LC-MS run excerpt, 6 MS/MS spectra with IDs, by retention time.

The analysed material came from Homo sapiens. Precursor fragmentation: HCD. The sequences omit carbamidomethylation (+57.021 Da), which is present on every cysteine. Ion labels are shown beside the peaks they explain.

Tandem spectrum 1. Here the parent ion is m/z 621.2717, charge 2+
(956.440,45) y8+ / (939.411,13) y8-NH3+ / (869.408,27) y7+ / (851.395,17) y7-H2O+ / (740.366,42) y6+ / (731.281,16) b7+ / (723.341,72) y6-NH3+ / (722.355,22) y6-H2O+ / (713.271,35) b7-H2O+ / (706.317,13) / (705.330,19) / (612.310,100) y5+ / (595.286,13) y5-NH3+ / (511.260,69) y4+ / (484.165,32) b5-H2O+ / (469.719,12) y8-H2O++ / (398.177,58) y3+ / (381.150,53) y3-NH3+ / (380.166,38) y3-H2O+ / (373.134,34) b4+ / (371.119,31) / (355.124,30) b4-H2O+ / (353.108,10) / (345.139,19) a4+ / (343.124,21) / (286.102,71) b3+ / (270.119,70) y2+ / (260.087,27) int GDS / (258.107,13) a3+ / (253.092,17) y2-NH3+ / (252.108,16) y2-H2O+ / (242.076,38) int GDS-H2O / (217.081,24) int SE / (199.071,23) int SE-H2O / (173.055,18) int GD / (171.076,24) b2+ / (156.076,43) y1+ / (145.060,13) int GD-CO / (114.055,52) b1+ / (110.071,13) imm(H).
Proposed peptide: (+42.01)-AGDSEQTLQNH, probability 0.99
PTMs: acetylation on the N-terminus
Error: -2.5 ppm
Bonds covered: 10 of 10

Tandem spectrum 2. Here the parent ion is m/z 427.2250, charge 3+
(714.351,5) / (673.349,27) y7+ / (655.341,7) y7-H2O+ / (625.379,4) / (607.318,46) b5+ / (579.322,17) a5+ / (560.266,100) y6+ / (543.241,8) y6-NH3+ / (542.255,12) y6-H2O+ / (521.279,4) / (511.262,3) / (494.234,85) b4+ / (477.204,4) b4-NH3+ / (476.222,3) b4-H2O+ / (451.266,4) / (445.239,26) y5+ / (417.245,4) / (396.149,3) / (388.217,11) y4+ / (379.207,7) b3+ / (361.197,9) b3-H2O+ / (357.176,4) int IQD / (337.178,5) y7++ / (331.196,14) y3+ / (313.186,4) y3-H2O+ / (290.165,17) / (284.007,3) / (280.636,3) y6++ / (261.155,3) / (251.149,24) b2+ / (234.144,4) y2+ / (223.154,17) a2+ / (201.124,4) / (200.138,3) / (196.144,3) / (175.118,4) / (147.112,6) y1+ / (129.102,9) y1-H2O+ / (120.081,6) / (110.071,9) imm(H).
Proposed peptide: HIQDILN(+0.98)GGPSK, probability 0.99
PTMs: deamidation on N7
Error: -2.8 ppm
Bonds covered: 10 of 11

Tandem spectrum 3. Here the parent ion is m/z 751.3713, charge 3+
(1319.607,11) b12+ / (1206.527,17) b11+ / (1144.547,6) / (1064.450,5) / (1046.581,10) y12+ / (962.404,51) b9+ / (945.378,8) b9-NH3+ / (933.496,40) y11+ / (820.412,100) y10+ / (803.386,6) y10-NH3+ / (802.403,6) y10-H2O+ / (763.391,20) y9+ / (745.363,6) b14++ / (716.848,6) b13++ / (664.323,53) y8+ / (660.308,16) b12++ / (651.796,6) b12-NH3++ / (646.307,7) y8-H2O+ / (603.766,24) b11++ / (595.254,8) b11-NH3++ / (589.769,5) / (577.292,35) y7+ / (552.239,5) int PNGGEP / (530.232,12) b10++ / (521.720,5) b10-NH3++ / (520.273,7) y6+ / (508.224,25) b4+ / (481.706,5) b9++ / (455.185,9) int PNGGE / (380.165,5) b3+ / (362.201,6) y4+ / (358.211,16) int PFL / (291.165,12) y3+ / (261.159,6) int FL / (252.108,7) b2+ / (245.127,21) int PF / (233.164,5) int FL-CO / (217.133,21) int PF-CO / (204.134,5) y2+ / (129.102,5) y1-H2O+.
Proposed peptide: NHQQPNGGEPFLIGVSGGTASGK, probability 0.99
PTMs: none
Error: -2.7 ppm
Bonds covered: 15 of 22

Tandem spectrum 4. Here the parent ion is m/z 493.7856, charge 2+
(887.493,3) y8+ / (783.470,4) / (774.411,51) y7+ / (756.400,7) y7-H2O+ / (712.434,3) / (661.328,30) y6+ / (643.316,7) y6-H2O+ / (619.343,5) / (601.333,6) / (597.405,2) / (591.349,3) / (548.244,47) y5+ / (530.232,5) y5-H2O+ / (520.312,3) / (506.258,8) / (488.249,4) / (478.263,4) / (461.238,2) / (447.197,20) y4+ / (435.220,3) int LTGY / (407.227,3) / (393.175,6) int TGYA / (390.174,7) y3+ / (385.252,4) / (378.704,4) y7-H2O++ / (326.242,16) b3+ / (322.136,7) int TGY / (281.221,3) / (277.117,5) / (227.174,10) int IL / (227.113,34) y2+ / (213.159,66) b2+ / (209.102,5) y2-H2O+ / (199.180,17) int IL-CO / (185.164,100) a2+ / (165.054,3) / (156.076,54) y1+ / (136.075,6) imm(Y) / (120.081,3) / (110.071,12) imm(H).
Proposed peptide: VILLTGYAH, probability 0.99
PTMs: none
Error: -3.1 ppm
Bonds covered: 8 of 8

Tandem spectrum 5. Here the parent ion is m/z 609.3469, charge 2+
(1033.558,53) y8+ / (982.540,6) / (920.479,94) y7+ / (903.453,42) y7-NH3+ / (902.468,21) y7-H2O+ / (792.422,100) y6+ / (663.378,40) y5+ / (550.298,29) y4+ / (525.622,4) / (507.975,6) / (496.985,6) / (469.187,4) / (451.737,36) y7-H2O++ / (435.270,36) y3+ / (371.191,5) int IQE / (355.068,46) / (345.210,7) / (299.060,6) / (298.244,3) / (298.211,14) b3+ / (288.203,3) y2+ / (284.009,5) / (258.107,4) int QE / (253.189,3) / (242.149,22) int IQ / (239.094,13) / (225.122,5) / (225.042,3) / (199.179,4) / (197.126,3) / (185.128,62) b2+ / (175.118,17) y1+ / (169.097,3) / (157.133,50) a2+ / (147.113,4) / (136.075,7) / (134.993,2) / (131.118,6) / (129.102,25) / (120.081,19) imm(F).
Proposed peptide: ALIQEIDFLR, probability 0.99
PTMs: none
Error: -1.9 ppm
Bonds covered: 8 of 9

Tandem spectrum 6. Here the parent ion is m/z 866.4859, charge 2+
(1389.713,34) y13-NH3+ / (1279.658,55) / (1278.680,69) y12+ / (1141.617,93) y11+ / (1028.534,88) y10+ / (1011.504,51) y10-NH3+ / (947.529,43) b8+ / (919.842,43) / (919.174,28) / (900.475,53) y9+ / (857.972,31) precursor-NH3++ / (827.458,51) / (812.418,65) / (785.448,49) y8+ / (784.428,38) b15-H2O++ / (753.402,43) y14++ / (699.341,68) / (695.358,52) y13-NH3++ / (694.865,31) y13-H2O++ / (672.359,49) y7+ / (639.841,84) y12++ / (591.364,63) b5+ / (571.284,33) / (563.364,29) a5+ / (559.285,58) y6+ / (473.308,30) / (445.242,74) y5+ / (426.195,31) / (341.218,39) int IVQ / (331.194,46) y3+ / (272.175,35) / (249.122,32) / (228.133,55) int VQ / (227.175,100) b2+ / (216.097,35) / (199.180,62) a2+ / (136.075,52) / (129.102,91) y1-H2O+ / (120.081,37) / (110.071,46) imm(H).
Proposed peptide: LIVQHIQDILNGGPSK, probability 0.99
PTMs: none
Error: -6.2 ppm
Bonds covered: 10 of 15